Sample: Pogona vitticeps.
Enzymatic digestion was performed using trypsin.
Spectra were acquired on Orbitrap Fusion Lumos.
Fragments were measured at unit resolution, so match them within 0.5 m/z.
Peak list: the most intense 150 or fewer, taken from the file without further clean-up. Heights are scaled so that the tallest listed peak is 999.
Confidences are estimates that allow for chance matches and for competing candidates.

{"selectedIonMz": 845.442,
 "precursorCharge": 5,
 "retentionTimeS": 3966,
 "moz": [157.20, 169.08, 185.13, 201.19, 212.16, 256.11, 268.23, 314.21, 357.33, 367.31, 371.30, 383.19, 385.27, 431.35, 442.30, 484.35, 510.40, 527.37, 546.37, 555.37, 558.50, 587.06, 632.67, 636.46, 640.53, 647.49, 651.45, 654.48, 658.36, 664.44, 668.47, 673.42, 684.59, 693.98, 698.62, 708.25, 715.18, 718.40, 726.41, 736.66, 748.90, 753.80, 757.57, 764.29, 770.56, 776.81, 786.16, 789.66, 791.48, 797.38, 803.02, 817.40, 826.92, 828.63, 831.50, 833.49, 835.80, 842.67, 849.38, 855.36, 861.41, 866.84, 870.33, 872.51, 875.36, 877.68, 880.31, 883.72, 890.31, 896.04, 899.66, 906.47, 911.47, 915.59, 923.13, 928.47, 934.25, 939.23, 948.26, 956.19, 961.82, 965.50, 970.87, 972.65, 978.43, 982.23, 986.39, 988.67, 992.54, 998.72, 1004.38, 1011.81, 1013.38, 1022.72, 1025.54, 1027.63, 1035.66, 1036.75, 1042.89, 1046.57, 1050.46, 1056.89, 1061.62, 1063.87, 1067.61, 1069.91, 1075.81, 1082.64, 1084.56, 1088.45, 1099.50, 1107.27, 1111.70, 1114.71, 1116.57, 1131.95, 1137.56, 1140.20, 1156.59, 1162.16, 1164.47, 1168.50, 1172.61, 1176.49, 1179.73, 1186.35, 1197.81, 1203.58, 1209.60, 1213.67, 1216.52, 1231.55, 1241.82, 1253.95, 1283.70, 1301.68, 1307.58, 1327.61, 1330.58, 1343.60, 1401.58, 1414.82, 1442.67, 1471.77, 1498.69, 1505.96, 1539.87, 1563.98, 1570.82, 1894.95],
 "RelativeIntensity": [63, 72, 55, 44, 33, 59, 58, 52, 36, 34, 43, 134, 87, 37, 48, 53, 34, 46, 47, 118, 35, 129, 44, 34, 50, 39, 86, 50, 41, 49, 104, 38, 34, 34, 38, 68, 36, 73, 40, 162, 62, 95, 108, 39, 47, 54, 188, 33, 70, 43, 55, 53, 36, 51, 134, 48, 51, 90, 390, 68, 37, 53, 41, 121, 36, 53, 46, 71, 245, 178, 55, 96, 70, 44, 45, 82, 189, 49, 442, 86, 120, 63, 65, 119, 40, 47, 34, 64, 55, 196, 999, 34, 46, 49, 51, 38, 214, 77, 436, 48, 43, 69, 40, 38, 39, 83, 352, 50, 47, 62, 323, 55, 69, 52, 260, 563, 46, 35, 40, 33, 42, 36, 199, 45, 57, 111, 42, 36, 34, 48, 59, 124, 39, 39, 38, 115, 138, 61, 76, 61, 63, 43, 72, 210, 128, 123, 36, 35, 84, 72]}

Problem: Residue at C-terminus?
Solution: K (lysine).

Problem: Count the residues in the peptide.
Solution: It contains 39 residues.

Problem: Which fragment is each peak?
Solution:
431.35 y4
658.36 y6
757.57 y7
872.51 y8
1035.66 y9
1172.61 y10
587.06 y10++
1301.68 y11
651.45 y11++
1414.82 y12
1471.77 y13
736.66 y13++
1570.82 y14
786.16 y14++
842.67 y15++
1894.95 y17
948.26 y17++
896.04 y24+++
934.25 y25+++
1505.96 y27++
1004.38 y27+++
1042.89 y28+++
1075.81 y29+++
1099.50 y30+++
1131.95 y31+++
185.13 b2
256.11 b3
385.27 b4
555.37 b6
668.47 b7
831.50 b8
928.47 b9
1283.70 y11-H2O
157.20 a2
1036.75 y9 M+1

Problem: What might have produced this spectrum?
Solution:
  AIAELGIYPAVDPLDSTSRIMDPNIVGLEHYDVARGVQK | 0.98

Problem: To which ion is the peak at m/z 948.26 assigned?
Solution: That peak, m/z 948.26, is y17++: the last 17 residues (PNIVGLEHYDVARGVQK), charge 2+.

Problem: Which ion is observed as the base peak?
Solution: The peak at m/z 1004.38 is y27+++: the last 27 residues (PLDSTSRIMDPNIVGLEHYDVARGVQK), charge 3+.